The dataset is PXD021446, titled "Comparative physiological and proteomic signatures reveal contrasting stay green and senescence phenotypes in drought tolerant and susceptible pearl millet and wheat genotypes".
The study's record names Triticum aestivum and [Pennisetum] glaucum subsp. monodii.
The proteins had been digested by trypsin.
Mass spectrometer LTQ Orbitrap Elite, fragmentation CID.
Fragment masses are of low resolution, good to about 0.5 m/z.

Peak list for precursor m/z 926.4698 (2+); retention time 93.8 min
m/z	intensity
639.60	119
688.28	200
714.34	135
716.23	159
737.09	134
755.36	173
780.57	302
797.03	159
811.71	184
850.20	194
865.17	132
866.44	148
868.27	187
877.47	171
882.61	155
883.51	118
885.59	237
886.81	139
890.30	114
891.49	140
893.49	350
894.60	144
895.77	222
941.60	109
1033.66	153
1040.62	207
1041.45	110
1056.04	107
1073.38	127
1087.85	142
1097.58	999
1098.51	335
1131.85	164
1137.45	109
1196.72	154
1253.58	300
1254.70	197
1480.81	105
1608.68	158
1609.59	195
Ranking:
* AVGEELGVGFLGM(ox)GFQPK [high]
Precursor error: +0.7 ppm
Share of listed intensity explained: 50%
Cleavages seen: 8 of 17
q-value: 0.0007
Neutral mass: 1850.925 Da
Stretches of unproven order: A1-L6, G12-F15, P17-K18
Ions assigned: 780.57: y7, 893.49: y8, 1040.62: y9, 1097.58: y10, 1196.72: y11, 1253.58: y12, 755.36: b8, 1480.81: b15, 1608.68: b16, 941.60: b10-H2O, 894.60: y8 isotope, 1041.45: y9 isotope, 1098.51: y10 isotope, 1254.70: y12 isotope, 1609.59: b16 isotope